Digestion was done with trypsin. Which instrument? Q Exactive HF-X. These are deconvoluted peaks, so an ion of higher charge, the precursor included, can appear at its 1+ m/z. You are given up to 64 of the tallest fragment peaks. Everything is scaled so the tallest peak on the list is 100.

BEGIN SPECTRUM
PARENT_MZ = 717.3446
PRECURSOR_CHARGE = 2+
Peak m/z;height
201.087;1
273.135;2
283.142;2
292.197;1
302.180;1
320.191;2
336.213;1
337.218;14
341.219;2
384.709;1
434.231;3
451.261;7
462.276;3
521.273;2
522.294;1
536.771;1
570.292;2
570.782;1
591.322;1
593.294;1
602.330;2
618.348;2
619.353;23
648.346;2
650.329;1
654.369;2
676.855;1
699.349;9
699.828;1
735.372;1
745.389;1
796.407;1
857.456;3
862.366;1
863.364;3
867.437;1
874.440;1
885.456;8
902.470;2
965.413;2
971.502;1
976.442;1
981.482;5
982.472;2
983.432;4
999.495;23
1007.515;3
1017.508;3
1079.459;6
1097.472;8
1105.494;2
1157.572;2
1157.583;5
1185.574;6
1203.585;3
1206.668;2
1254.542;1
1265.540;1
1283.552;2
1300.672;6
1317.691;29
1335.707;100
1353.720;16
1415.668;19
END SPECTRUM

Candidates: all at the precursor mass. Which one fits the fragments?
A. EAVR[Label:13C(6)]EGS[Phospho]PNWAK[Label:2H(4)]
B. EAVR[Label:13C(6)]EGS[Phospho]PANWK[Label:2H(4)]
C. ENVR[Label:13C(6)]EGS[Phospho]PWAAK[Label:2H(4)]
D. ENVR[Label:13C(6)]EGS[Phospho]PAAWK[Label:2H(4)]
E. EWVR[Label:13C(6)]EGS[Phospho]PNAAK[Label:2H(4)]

EAVR[Label:13C(6)]EGS[Phospho]PANWK[Label:2H(4)], option B. For the b and y ions, the match counts are 7 for A, 11 for B, 1 for C, 3 for D and 1 for E.

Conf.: almost certain
Identified fragments: b2 at 201.09, internal-PAN at 283.14, y2-NH3 at 320.19, y2 at 337.22, y3-NH3 at 434.23, y3 at 451.26, b4 at 462.28, y4 at 522.29, b5 at 591.32, b11-H3PO4^2 at 593.29, y5-NH3 at 602.33, y5 at 619.35, b6 at 648.35, y7-H3PO4 at 745.39, y8-H3PO4 at 874.44, b9-H3PO4 at 885.46, b9-H2O at 965.41, b9 at 983.43, b10-H3PO4 at 999.50, b10-H2O at 1079.46, b10 at 1097.47, b11-H3PO4 at 1185.57, y11-H3PO4 at 1206.67, b11-H2O at 1265.54, b11 at 1283.55